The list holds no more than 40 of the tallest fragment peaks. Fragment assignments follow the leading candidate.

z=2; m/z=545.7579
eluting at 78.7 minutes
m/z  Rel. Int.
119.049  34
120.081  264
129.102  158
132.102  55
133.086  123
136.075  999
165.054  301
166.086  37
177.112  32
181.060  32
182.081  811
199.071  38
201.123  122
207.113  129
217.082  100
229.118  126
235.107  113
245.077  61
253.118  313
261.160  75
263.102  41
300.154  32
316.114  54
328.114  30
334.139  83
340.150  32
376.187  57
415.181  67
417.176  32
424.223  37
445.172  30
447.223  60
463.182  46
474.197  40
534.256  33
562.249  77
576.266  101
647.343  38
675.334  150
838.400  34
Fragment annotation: imm(Y) 136.075 | y1 182.081 | y2 253.118 | imm(F) 120.081 | b6 675.334 | b2 229.118 | a2 201.123 | y2-H2O 235.107 | ADF internal 334.139 | b5 562.249 | FL internal 261.160 | b4 415.181 | ADFL internal 447.223 | DFL internal 376.187 | EAD internal 316.114 | EADF internal 463.182 | DF internal 263.102 | a6 647.343 | FLY internal 424.223 | b7 838.400 | a5 534.256 | b3 300.154
Top candidate: VEADFLYAY
How sure: 0.99
Elemental formula: C53H71N9O16
Calculated mass: 1089.5019 Da
Bond coverage: 7 of 8
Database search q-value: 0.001
From protein: Caspase-3 (CASP3, P42574)

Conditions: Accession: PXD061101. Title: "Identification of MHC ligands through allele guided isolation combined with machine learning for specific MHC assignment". The sample was obtained from Homo sapiens. Sample details: strain: LP-1; material: cell line MHC class I immunopeptides; extract: 50% acetonitrile C18 elution. Digestion: none; peptides measured without protease treatment. Fragmentation was carried out by HCD, with Q Exactive as the instrument.